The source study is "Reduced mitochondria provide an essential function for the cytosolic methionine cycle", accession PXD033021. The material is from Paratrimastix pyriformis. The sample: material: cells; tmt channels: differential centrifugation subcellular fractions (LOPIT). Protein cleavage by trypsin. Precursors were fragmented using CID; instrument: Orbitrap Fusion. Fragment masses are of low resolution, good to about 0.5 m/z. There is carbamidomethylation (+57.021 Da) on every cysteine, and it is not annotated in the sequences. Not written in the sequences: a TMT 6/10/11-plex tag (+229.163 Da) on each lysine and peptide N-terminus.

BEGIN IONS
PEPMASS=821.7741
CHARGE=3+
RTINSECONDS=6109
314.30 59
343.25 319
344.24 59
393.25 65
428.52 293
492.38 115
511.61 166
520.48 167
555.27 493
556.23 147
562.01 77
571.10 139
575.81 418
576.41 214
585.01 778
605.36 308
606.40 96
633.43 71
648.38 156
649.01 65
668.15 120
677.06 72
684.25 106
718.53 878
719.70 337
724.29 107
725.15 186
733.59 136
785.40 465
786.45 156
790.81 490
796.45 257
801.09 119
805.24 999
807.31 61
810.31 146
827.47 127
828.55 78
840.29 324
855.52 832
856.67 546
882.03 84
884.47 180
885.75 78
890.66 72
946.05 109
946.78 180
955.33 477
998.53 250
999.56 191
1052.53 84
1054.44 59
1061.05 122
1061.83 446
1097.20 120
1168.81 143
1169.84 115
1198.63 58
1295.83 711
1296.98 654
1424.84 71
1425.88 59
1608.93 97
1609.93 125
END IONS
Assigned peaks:
y3	343.25
y5	555.27
y6	684.25
y7	785.40
y8	884.47
y9	998.53
y11	1198.63
y12	1295.83
y12++	648.38
y13	1424.84
y15	1608.93
y15++	805.24
b1	393.25
b2	492.38
b3	605.36
b4	718.53
b5	855.52
b5++	428.52
b7++	520.48
b8	1168.81
b8++	585.01
b9++	633.43
b10++	677.06
b11++	733.59
b12++	790.81
b13++	840.29
b14++	890.66
b15++	955.33
b17++	1061.05
b10-H2O++	668.15
b15-H2O++	946.05
b17-NH3++ or b17-H2O++	1052.53
b3 iso1	606.40
b4 iso1	719.70
y7 iso1	786.45
b5 iso1	856.67
y9 iso1	999.56
b8 iso1	1169.84
y12 iso1	1296.98
y13 iso1	1425.88
Possible identities:
  YVIIHPSEPSLNVTEPDAPR [0.99]
Modified residues: only the fixed ones
Elemental formula: C108[13C]4H176N27[15N]O34
Matched intensity: 77%
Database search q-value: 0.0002
Source protein: 4-alpha-glucanotransferase (PAPYR_1866, A0ABQ8UTR8)
Protein's organism: Paratrimastix pyriformis
Order not shown by the fragments: P6-S7, P16-D17, A18-R20